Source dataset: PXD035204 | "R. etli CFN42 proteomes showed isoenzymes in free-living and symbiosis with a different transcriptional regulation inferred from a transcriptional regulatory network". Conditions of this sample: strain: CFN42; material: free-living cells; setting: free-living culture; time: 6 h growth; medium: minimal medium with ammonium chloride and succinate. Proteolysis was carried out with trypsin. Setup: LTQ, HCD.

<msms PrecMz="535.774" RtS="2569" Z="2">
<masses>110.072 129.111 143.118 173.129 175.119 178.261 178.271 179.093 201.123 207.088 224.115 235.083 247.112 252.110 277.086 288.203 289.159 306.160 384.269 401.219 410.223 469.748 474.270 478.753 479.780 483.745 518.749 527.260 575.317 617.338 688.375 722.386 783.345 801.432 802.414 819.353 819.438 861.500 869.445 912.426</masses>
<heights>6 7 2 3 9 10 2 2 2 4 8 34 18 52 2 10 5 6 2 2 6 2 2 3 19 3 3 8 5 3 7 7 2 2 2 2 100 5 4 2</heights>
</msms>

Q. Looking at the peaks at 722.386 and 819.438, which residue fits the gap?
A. Delta = 97.052; match: proline (P) (residue mass 97.053).

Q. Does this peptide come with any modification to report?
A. No, there is none to report.

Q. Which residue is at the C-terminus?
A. Arginine, written R.

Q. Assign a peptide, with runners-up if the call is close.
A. NHPFTGEIR
Certainty: 99%
Could also be: nothing close

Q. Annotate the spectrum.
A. 819.438 is y7, 252.110 is b2, 235.083 is b2-NH3, 288.203 is y2, 175.119 is y1, 224.115 is a2, 527.260 is parent-NH3^2, 722.386 is y6, 110.072 is H immonium, 410.223 is y7^2, 575.317 is y5, 478.753 is y8^2, 801.432 is y7-H2O, 802.414 is y7-NH3, 401.219 is y7-H2O^2, 469.748 is y8-H2O^2, 783.345 is b7, 474.270 is y4

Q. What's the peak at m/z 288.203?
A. The signal at m/z 288.203 is annotated y2: the last 2 residues (IR), charge 1+.

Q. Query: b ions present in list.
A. b2 and b7.

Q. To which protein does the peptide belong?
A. C-P (Carbon-phosphorus) lyase component protein (phnI, Q2KDU6), residues 220 to 228.

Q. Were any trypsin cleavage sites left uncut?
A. None were missed.